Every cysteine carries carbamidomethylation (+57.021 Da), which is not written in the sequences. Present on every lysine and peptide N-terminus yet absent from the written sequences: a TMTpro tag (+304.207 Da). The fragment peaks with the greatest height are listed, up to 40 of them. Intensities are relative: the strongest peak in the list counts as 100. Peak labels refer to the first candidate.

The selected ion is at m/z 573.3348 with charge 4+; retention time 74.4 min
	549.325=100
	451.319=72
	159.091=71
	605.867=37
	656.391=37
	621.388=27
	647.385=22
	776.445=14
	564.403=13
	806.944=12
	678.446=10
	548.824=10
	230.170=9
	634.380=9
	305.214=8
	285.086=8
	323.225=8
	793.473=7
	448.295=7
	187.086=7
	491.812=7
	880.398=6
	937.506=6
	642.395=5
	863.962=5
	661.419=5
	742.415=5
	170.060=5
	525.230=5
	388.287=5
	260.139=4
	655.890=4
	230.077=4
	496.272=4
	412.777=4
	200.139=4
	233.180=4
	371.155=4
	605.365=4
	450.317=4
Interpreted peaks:
451.319,y1
564.403,y2
678.446,y3
793.473,y4
412.777,b2 2+
448.295,b3 2+
491.812,b4 2+
549.325,b5 2+
605.867,b6 2+
656.391,b7 2+
806.944,b9 2+
863.962,b10 2+
661.419,y3-NH3
776.445,y4-NH3
647.385,b7-H2O 2+
230.077,internal-DN
159.091,immonium W
305.214,cleaved tag
Top hit: KSASDLTWDNLK
How sure: 0.99
Lower-ranked matches: none close
Precursor error: -2.2 ppm; Matched intensity: 75%; Bonds covered: 10 of 11; From protein: Serotransferrin (TF, P02787); Position in protein: 453-464; Species: Homo sapiens; Order not shown by the fragments: K1-S2

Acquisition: The sample derives from Homo sapiens. For digestion, trypsin was used. Fragmentation by HCD; spectra measured on Orbitrap Exploris 480.